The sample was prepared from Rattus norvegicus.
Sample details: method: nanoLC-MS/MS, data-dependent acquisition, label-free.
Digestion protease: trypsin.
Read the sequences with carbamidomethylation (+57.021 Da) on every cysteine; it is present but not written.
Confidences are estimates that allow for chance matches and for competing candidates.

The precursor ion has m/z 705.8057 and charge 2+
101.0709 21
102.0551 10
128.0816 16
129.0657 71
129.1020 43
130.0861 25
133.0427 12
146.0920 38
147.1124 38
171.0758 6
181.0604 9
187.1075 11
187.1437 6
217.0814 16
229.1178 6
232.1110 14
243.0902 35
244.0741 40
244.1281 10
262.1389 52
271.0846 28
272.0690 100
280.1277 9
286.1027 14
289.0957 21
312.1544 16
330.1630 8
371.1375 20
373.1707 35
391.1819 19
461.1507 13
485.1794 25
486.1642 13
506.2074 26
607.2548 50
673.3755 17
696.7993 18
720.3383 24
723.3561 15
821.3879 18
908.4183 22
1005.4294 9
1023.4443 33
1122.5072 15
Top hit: QCVDSTLTDEDK (99%)
Modified residues: only the fixed ones | Chemical formula: C55H91N15O26S | Theoretical neutral mass: 1409.5980 Da | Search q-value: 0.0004 | Residues whose order the peaks leave open: Q1-C2
Peak identities:
101.0709 21 a1
102.0551 10 imm E
128.0816 16 ?
129.0657 71 ?
129.1020 43 y1-18
130.0861 25 y1-17
133.0427 12 imm C(cam)
146.0920 38 ?
147.1124 38 y1
171.0758 6 ?
181.0604 9 ?
187.1075 11 ?
187.1437 6 ?
217.0814 16 int. TD
229.1178 6 ?
232.1110 14 ?
243.0902 35 ?
244.0741 40 ?
244.1281 10 y2-18
262.1389 52 y2
271.0846 28 b2-18
272.0690 100 b2-17
280.1277 9 ?
286.1027 14 ?
289.0957 21 b2
312.1544 16 int. LTD-18
330.1630 8 int. LTD
371.1375 20 b3-17
373.1707 35 y3-18
391.1819 19 y3
461.1507 13 int. TDED
485.1794 25 b4-18
486.1642 13 b4-17
506.2074 26 y4
607.2548 50 y5
673.3755 17 ?
696.7993 18 precursor-18^2
720.3383 24 y6
723.3561 15 ?
821.3879 18 y7
908.4183 22 y8
1005.4294 9 y9-18
1023.4443 33 y9
1122.5072 15 y10